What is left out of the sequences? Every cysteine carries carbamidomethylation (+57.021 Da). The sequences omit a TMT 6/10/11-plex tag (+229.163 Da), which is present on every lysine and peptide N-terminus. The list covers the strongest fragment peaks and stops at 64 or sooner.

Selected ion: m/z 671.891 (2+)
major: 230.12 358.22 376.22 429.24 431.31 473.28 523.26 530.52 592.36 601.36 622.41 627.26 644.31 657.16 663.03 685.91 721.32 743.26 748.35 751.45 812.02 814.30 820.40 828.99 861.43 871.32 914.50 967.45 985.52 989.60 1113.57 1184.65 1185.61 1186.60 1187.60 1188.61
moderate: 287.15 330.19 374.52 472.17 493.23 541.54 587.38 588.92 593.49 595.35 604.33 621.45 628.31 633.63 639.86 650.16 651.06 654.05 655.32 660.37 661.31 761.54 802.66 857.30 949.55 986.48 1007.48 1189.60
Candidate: GAAYEVFK (very high, 99%)
PTMs: only the fixed ones; Explained intensity: 32%; Bonds covered: 7 of 7; Protein match: ATP-dependent translocase ABCB1 (Abcb1a, P21447); Location: 356-363; Protein's organism: Mus musculus; Observed mass: 1341.767 Da
Peaks accounted for: b1 287.15, a2 330.19, b2 358.22, y1 376.22, b3 429.24, y6(2+) 493.23, y2 523.26, b4 592.36, b4 M+1 593.49, y3-18 604.33, y3 622.41, precursor-18(2+) 663.03, b5 721.32, y4 751.45, b6 820.40, y5 914.50, b7-18 949.55, b7 967.45, y6 985.52, y6 M+1 986.48

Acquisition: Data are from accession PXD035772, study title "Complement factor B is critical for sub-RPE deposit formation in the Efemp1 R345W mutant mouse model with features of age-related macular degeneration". The origin of the sample is Mus musculus. Protein digestion was performed with trypsin. Fragmentation was carried out by CID, with Orbitrap Fusion Lumos as the instrument. Fragments were measured at unit resolution, so match them within 0.5 m/z.